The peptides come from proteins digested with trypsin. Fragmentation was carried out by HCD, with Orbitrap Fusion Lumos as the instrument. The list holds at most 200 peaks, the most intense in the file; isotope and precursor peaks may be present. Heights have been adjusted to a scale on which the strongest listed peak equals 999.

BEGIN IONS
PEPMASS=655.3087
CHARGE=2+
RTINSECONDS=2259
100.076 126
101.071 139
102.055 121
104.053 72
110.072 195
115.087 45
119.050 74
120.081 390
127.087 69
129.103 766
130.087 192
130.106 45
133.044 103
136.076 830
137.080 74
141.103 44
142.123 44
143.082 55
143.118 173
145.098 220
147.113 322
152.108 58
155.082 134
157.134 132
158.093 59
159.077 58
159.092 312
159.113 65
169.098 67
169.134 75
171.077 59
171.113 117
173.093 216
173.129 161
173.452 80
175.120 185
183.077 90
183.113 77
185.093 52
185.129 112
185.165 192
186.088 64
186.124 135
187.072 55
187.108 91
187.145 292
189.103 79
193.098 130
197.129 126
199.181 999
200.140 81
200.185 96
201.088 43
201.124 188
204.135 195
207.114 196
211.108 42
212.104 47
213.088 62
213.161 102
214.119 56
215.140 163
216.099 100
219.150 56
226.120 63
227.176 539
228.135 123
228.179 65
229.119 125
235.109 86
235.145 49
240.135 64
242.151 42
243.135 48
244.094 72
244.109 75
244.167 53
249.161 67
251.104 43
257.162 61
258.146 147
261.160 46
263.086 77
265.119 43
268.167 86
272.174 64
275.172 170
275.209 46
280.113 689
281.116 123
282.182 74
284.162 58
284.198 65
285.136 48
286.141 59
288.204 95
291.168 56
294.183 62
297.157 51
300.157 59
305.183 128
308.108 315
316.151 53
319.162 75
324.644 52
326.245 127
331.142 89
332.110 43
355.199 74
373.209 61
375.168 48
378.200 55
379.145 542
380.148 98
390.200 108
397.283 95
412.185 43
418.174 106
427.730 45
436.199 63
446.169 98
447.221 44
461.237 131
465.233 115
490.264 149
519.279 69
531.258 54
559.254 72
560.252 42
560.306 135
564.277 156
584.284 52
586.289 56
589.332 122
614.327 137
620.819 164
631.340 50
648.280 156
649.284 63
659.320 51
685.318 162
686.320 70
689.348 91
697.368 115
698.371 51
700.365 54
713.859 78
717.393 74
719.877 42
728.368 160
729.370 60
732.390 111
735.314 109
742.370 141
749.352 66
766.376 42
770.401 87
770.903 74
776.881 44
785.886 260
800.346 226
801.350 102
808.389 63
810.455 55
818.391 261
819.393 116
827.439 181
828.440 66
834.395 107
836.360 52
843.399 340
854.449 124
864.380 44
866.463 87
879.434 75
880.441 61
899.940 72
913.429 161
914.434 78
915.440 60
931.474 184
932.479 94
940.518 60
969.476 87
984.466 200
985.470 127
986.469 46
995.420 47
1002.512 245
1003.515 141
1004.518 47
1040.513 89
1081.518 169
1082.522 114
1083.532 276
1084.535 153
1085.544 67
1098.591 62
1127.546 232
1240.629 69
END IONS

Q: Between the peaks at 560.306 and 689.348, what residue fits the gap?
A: The step is 129.042; glutamate (E) has residue mass 129.043 and matches it.

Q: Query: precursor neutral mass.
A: The calculation (m/z − 1.00728) × 2 returns 1308.603 Da.

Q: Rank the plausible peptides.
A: C(+57.02)FAIEEVADQK (high)

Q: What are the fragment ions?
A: 147.113 is y1, 275.172 is y2, 390.200 is y3, 461.237 is y4, 560.306 is y5, 689.348 is y6, 818.391 is y7, 931.474 is y8, 1002.512 is y9, 308.108 is b2, 379.145 is b3, 129.103 is y1-H2O, 130.087 is y1-NH3, 257.162 is y2-H2O, 258.146 is y2-NH3, 133.044 is a1, 280.113 is a2, 286.141 is internal VAD, 300.157 is internal EVA, 101.071 is imm. Q, 102.055 is imm. E, 120.081 is imm. F, 130.106 is y1-H2O isotope, 281.116 is a2 isotope, 380.148 is b3 isotope, 819.393 is y7 isotope, 932.479 is y8 isotope, 1003.515 is y9 isotope, 1004.518 is y9 2nd isotope